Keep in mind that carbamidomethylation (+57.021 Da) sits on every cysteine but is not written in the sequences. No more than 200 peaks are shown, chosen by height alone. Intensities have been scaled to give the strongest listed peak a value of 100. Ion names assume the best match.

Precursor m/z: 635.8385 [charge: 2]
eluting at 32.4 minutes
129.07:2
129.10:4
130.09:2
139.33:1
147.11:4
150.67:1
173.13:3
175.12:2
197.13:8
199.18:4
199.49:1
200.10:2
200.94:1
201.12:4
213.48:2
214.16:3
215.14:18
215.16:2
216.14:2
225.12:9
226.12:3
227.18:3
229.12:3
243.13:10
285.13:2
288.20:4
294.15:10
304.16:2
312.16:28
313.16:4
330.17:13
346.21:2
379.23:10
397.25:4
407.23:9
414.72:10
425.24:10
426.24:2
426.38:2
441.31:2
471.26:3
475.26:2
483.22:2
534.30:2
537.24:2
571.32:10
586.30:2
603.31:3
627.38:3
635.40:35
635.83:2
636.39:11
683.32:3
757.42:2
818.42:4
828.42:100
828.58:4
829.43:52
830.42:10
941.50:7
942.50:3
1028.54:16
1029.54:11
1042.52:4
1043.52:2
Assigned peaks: 147.11 y(1) +K; 346.21 y(3) +AQ; 475.26 y(4) +E; 603.31 y(5) +Q; 828.42 y(7) +PQ; 414.72 y(7)++; 941.50 y(8) +L; 471.26 y(8)++; 1028.54 y(9) +S; 571.32 y(10)++ +L; 243.13 b(2) +Q(+0.98)L; 330.17 b(3) +S; 129.10 y(1)-H2O; 130.09 y(1)-NH3; 225.12 b(2)-H2O; 312.16 b(3)-H2O; 425.24 b(4)-H2O; 215.14 a(2); 173.13 internal LS-CO; 200.10 internal AQ; 201.12 internal LS; 226.12 internal PQ; 483.22 internal PQQE; 216.14 a(2) isotope; 313.16 b(3)-H2O isotope; 426.24 b(4)-H2O isotope; 829.43 y(7) isotope; 942.50 y(8) isotope; 1029.54 y(9) isotope
Proposed peptides:
#1 Q(+0.98)LSLPQQEAQK 99%
Mods: deamidation on Q1; Chemical formula: C54H91N15O20; Monoisotopic mass: 1269.6565 Da; Precursor mass error: +4.7 ppm; Cleavages seen: 8 of 10; Protein match: AP-2 complex subunit alpha-1 (AP2A1, O95782)

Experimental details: The sample material stems from Homo sapiens. Digest: trypsin. Fragmentation: HCD.